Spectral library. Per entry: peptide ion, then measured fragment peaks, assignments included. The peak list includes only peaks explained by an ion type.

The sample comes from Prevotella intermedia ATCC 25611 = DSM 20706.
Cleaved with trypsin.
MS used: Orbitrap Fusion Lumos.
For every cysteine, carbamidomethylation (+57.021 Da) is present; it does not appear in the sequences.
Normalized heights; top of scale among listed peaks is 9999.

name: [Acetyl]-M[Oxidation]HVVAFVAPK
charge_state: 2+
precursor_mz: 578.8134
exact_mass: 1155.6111
| mass/charge | INTENSITY | Ion |
| --- | --- | --- |
| 967.574 | 668 | y9 |
| 913.462 | 362 | b8 |
| 895.450 | 671 | b8-18 |
| 842.424 | 712 | b7 |
| 830.515 | 4953 | y8 |
| 824.414 | 702 | b7-18 |
| 743.356 | 1271 | b6 |
| 731.447 | 4309 | y7 |
| 725.346 | 1161 | b6-18 |
| 679.357 | 310 | b6-64 |
| 632.378 | 1634 | y6 |
| 596.287 | 1032 | b5 |
| 569.809 | 2651 | precursor-18^2 |
| 561.341 | 557 | y5 |
| 532.289 | 273 | b5-64 |
| 525.250 | 748 | b4 |
| 507.240 | 1241 | b4-18 |
| 484.291 | 2424 | y9^2 |
| 426.181 | 1222 | b3 |
| 417.250 | 948 | internal VVAF |
| 414.272 | 385 | y4 |
| 408.171 | 1880 | b3-18 |
| 398.187 | 559 | a3 |
| 389.219 | 654 | internal AFVA |
| 362.183 | 358 | b3-64 |
| 327.113 | 525 | b2 |
| 318.182 | 610 | internal VAF |
| 315.203 | 2751 | y3 |
| 309.102 | 2215 | b2-18 |
| 263.114 | 1634 | b2-64 |
| 244.166 | 9999 | y2 |
| 237.135 | 757 | internal HV |
| 226.155 | 1756 | y2-18 |
| 209.140 | 633 | internal HV-28 |
| 147.113 | 1368 | y1 |
| 130.086 | 298 | y1-17 |
| 129.102 | 1089 | y1-18 |
| 120.081 | 279 | Imm-F |
| 110.071 | 533 | Imm-H |
| 84.081 | 319 | Imm-K-17 |
//
Match probability: 90%

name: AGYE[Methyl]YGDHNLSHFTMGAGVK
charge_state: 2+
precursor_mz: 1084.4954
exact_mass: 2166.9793
| mass/charge | INTENSITY | Ion |
| --- | --- | --- |
| 1570.742 | 2046 | y15 |
| 1398.690 | 2091 | y13 |
| 1358.569 | 1468 | b12 |
| 1262.644 | 2427 | y12 isotope |
| 1261.637 | 2046 | y12 |
| 1204.501 | 2046 | b11-17 |
| 1147.595 | 1601 | y11 |
| 1134.485 | 2074 | b10 |
| 1034.506 | 2868 | y10 |
| 1021.393 | 2197 | b9 |
| 907.356 | 2248 | b8 |
| 810.421 | 4172 | y8 |
| 803.851 | 1911 | b14^2 |
| 699.849 | 2109 | y13^2 |
| 663.351 | 2780 | y7 |
| 562.303 | 2983 | y6 |
| 435.188 | 1723 | b4 |
| 431.262 | 6327 | y5 |
| 407.194 | 2510 | a4 |
| 374.239 | 2418 | y4 |
| 303.203 | 3923 | y3 |
| 292.129 | 5917 | b3 |
| 147.113 | 3847 | y1 |
| 136.076 | 9999 | Imm-Y |
| 130.086 | 1219 | y1-17 |
| 129.102 | 3266 | y1-18 |
| 110.071 | 2488 | Imm-H |
//
Match probability: 90%